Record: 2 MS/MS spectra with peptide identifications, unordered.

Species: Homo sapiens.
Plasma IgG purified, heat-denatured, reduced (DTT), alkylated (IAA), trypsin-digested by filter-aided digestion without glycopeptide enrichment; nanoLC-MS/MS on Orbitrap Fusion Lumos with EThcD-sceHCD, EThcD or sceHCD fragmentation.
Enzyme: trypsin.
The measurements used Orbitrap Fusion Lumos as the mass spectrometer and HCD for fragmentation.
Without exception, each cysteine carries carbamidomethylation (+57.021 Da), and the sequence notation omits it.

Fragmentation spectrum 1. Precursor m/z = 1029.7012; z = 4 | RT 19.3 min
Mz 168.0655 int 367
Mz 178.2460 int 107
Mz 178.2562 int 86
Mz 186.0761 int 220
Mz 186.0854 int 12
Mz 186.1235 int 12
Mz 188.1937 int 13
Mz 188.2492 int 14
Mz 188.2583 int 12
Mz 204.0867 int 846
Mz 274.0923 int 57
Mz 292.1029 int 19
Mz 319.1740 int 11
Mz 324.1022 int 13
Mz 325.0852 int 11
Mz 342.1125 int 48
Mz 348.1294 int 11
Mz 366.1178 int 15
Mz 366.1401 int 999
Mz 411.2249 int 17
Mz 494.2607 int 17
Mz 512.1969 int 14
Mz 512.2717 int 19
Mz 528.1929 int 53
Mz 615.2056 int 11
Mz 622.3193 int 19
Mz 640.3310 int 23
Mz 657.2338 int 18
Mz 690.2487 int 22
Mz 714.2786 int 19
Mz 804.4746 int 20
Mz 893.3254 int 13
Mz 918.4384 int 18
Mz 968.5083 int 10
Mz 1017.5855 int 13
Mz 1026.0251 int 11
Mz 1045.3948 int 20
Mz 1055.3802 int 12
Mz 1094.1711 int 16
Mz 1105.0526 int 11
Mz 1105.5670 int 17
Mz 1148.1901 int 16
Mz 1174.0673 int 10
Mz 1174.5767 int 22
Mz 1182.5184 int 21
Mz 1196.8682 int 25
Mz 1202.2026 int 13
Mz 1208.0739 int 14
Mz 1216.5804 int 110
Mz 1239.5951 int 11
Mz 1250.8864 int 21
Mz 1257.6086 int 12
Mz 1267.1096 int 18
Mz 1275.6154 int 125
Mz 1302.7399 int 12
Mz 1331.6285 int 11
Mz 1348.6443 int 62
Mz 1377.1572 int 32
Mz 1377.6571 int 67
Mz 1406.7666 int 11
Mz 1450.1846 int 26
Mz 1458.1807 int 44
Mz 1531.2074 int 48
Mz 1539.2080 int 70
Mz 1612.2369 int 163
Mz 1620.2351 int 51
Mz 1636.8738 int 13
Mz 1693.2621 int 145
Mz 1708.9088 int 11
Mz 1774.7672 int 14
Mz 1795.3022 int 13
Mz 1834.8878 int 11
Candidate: LAGKPTHVNVSVVMAEVDGTCY with an N-glycan of about 1769 Da, composition not settled
Estimated probability: 0.90
Neutral mass: 4114.776 Da
Fragment annotation:
168.0655: oxonium HexNAc-2H2O
186.0761: oxonium HexNAc-H2O
186.1235: GK internal
204.0867: oxonium HexNAc
324.1022: y2-H2O
342.1125: y2
366.1401: oxonium HexHexNAc
512.1969: oxonium HexHexNAcFuc
528.1929: oxonium Hex2HexNAc
615.2056: y5
714.2786: y6
804.4746: b8
918.4384: Y2^3
1017.5855: b10
1045.3948: y9
1174.0673: Y0^2
1174.5767: Y0^2 M+1
1275.6154: Y1^2
1348.6443: Y1+Fuc^2
1377.1572: Y2^2
1377.6571: Y2^2 M+1
1450.1846: Y2+Fuc^2
1458.1807: Y3^2
1539.2080: Y4^2
1620.2351: Y5^2

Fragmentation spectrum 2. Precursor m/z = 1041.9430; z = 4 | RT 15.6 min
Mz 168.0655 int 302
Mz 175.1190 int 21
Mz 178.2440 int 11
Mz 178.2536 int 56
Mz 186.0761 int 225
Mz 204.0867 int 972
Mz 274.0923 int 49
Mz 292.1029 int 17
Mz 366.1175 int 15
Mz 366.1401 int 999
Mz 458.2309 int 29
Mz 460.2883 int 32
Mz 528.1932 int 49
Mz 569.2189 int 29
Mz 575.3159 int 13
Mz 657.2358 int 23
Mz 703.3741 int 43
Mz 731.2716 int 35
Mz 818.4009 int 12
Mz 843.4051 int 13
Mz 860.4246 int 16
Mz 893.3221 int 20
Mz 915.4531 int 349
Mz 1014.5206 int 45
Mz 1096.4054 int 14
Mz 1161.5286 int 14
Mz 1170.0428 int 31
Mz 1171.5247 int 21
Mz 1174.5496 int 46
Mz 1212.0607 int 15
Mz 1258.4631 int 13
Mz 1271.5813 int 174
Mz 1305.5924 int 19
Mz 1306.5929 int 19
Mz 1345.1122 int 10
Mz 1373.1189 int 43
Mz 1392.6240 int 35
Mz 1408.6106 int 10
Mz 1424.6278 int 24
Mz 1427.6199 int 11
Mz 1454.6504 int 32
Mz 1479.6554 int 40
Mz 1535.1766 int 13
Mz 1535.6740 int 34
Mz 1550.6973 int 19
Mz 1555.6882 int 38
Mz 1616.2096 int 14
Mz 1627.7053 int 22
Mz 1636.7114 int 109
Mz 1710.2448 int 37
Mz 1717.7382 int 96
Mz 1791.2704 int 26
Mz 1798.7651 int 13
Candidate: GLTFQQNASSMCVPDQDTAIR carrying about 1826 Da of N-glycan of unsettled composition
Estimated probability: 0.90
Neutral mass: 4163.743 Da
Fragment annotation:
168.0655: oxonium HexNAc-2H2O
175.1190: y1
186.0761: oxonium HexNAc-H2O
204.0867: oxonium HexNAc
366.1401: oxonium HexHexNAc
458.2309: y8^2
460.2883: y4
528.1932: oxonium Hex2HexNAc
575.3159: y5
703.3741: y6
818.4009: y7
843.4051: b8-NH3
860.4246: b8
915.4531: y8
1014.5206: y9
1170.0428: Y0^2
1174.5496: y10
1271.5813: Y1^2
1305.5924: y11
1306.5929: y11 M+1
1373.1189: Y2^2
1392.6240: y12
1424.6278: b13
1479.6554: y13
1535.1766: Y4^2
1535.6740: Y4^2 M+1
1550.6973: y14
1616.2096: Y5^2
1636.7114: b15